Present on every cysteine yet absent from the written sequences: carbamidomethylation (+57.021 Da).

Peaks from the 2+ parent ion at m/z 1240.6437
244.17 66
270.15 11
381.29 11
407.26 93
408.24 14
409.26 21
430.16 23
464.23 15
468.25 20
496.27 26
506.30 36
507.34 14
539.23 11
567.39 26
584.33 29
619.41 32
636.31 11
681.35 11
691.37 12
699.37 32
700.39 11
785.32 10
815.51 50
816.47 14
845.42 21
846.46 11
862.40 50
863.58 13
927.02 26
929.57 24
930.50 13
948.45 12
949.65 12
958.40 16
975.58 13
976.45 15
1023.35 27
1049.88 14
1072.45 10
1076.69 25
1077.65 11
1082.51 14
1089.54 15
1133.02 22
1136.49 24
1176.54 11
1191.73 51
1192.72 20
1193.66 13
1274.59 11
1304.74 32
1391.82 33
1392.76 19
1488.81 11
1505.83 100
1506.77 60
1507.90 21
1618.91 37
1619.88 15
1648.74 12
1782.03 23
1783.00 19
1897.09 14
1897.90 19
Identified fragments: 244.17 = y2 +PK; 407.26 = y3 +Y; 506.30 = y4 +V; 619.41 = y5 +I; 815.51 = y7 +PV; 929.57 = y8 +N; 1076.69 = y9 +F; 1191.73 = y10 +D; 1304.74 = y11 +I; 1391.82 = y12 +S; 1505.83 = y13 +N; 1618.91 = y14 +I; 1782.03 = y15 +Y; 1897.09 = y16 +D; 270.15 = b3 +LGV; 584.33 = b6 +ENA; 699.37 = b7 +D; 862.40 = b8 +Y; 975.58 = b9 +I; 1089.54 = b10 +N; 1176.54 = b11 +S; 1488.81 = y13-NH3; 381.29 = b4-H2O; 496.27 = b5-NH3; 567.39 = b6-NH3; 681.35 = b7-H2O; 845.42 = b8-NH3; 958.40 = b9-NH3; 1072.45 = b10-NH3; 1648.74 = b15-NH3; 408.24 = y3 M+1; 507.34 = y4 M+1; 700.39 = b7 M+1; 816.47 = y7 M+1; 846.46 = b8-NH3 M+1; 863.58 = b8 M+1; 930.50 = y8 M+1; 1077.65 = y9 M+1; 1192.72 = y10 M+1; 1392.76 = y12 M+1; 1506.77 = y13 M+1; 1619.88 = y14 M+1; 1783.00 = y15 M+1; 1897.90 = y16 M+1
Best candidate: LGVENADYINSIDFNPVIVYPK
Posterior probability: 99%
Mods: none; Calculated monoisotopic mass: 2479.2635 Da; Bonds covered: 15 of 21; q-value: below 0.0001; Protein: 3-hydroxypropionate--CoA ligase [ADP-forming] (Nmar_1309, A9A2G6); Protein positions: 198-219; Taxon: Nitrosopumilus maritimus; Observed mass: 2479.273 Da

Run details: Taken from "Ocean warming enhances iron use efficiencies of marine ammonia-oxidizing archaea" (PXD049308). Sample organism: Nitrosopumilus maritimus SCM1. Conditions of this sample: strain: SCM1; material: whole cells; medium: trace metal clean medium with 1 mM ammonia. Protein cleavage by trypsin. The mass spectrometer used for acquisition was Orbitrap Fusion. The fragment scans are low resolution (about ±0.5 m/z).